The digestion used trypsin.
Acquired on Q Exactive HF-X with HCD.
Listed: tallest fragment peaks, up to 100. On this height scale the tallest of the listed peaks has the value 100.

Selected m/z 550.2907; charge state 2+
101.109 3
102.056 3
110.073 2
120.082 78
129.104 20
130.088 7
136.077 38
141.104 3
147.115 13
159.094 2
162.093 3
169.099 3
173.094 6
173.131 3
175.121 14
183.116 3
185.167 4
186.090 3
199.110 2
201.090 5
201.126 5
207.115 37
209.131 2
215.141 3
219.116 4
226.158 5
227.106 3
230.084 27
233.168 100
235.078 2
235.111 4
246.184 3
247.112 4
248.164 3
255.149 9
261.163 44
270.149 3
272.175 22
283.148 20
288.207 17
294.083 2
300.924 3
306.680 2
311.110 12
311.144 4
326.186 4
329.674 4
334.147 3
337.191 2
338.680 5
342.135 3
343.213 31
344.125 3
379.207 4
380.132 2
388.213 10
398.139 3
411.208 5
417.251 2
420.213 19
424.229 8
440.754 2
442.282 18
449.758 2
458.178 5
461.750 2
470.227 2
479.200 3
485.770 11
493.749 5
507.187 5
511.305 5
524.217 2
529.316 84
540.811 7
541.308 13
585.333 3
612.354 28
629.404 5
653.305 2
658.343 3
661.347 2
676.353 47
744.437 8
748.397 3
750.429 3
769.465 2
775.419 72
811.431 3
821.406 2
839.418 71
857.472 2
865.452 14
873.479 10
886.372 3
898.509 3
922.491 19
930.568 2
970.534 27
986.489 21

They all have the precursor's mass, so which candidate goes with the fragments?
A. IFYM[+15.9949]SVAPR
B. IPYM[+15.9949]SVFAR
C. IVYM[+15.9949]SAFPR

A, i.e. IFYM[+15.9949]SVAPR. How many b and y ions match? 13 for A, 3 for B and 4 for C.

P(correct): 0.99
Explained peaks:
- y1, 175.121
- y2, 272.175
- y3, 343.213
- y4, 442.282
- y5, 529.316
- y6, 676.353
- y6²⁺, 338.680
- y7, 839.418
- y7²⁺, 420.213
- y8, 986.489
- y8²⁺, 493.749
- b2, 261.163
- b3, 424.229
- y2-NH3, 255.149
- y3-NH3, 326.186
- y5-H2O, 511.305
- y6-CH4SO, 612.354
- y6-H2O, 658.343
- y6-CH4SO²⁺, 306.680
- y6-H2O²⁺, 329.674
- y7-CH4SO, 775.419
- y7-H2O, 821.406
- y7-CH4SO²⁺, 388.213
- y7-H2O²⁺, 411.208
- y8-CH4SO, 922.491
- y8-CH4SO²⁺, 461.750
- a2, 233.168
- internal AP-CO, 141.104
- internal AP, 169.099
- internal M[+15.9949]S, 235.078
- internal FY-CO, 283.148
- internal YM[+15.9949], 311.110
- internal FY, 311.144
- internal M[+15.9949]SV, 334.147
- internal FYM[+15.9949], 458.178
- imm. F, 120.082
- imm. Y, 136.077
Likely also present: KPEDVLEIR (2+), giving b2 226.158, y2 288.207, y3 417.251, b4 470.227, y5 629.404, y6 744.437, b7 811.431, y7 873.479, y8 970.534